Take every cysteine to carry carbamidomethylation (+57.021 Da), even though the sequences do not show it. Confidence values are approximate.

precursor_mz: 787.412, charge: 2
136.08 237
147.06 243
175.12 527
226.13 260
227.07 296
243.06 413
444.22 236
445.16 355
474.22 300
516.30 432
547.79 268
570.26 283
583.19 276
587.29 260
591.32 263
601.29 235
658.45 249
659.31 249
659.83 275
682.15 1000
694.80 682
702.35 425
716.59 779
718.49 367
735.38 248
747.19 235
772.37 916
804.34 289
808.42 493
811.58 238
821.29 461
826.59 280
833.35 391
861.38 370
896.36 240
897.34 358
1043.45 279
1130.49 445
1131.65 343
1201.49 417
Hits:
1. IATSASGNGLADVLER | highly likely, 90%
PTMs: none; Calculated monoisotopic mass: 1572.8107 Da; Intensity explained: 24%; Cleavages seen: 5 of 15; Neutral mass: 1572.809 Da
Fragment ions: 175.12 [y1], 444.22 [b5], 516.30 [y4], 570.26 [b7-H2O], 601.29 [y12 2+], 702.35 [y6 or b8], 1043.45 [y10], 1130.49 [y11], 1131.65 [y11 iso1], 1201.49 [y12]

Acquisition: The material is from Trichodesmium erythraeum IMS101. Sample details: strain: IMS101. The digesting enzyme was trypsin. The instrument in this experiment was Orbitrap Fusion. Fragment tolerance: 0.5 m/z.